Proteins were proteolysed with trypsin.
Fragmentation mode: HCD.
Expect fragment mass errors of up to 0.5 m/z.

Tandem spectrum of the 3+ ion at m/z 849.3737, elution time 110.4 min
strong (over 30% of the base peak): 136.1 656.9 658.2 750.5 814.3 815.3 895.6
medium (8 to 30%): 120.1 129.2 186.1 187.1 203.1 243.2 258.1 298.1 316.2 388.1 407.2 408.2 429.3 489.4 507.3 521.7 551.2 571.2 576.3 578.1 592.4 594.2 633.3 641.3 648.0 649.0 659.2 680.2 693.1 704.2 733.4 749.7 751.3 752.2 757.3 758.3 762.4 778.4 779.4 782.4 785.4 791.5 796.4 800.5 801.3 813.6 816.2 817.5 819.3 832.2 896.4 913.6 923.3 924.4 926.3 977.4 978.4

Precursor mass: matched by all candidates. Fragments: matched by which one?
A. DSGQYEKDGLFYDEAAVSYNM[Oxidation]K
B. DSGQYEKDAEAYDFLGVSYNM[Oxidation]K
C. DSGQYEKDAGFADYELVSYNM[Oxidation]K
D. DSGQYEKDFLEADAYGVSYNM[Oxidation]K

Candidate D. The b and y ion matches total 10 for A, 12 for B, 11 for C and 18 for D.

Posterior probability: 0.99
Assignments: 408.2 y3, 571.2 y4, 658.2 y5, 757.3 y6, 814.3 y7, 977.4 y8, 489.4 y8^2, 203.1 b2, 388.1 b4, 551.2 b5, 680.2 b6, 923.3 b8, 592.4 b10^2, 656.9 b11^2, 749.7 b13^2, 785.4 b14^2, 895.6 b16^2, 796.4 y7-H2O, 120.1 immonium F, 136.1 immonium Y, 659.2 y5 iso1, 758.3 y6 iso1, 815.3 y7 iso1, 978.4 y8 iso1